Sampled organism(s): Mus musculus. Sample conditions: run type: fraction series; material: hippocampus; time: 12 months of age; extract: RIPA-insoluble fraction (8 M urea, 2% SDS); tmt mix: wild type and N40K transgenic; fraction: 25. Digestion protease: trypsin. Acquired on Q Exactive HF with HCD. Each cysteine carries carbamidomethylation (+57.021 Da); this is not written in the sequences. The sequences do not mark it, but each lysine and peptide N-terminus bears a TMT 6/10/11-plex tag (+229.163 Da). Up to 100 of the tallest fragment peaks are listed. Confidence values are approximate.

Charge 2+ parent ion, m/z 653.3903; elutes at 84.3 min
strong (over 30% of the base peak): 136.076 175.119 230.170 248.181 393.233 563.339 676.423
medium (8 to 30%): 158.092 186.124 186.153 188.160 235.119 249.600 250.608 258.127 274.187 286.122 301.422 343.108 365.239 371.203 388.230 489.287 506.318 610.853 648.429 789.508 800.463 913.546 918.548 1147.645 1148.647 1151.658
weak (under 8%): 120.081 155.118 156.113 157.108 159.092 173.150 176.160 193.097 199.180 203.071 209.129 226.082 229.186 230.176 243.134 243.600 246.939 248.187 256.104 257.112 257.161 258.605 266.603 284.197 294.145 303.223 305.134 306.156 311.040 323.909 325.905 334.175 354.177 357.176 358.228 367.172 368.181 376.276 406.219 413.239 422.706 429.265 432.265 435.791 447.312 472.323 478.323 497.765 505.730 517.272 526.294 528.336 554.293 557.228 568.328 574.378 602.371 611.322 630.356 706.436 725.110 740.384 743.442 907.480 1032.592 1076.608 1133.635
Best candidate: YLGLLENVR
ID confidence: 99%
Formula: C57[13C]4H101N14[15N]O16 | Theoretical neutral mass: 1304.7655 Da | Precursor error: +0.4 ppm | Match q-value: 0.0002 | Residues whose order the peaks leave open: none
Annotated peaks: 230.170 [tag ion], 175.119 [y1], 676.423 [b4], 563.339 [b3], 393.233 [b1], 136.076 [Imm-Y], 388.230 [y3], 365.239 [a1], 789.508 [b5], 158.092 [y1-NH3], 800.463 [y7], 913.546 [y8], 918.548 [b6], 648.429 [a4], 371.203 [y3-NH3], 506.318 [b2], 274.187 [y2], 243.134 [LE internal], 284.197 [LGL internal], 257.161 [y2-NH3], 1032.592 [b7], 478.323 [a2], 357.176 [LEN internal], 743.442 [y6], 517.272 [y4], 630.356 [y5], 413.239 [GLLE internal], 157.108 [y1-H2O]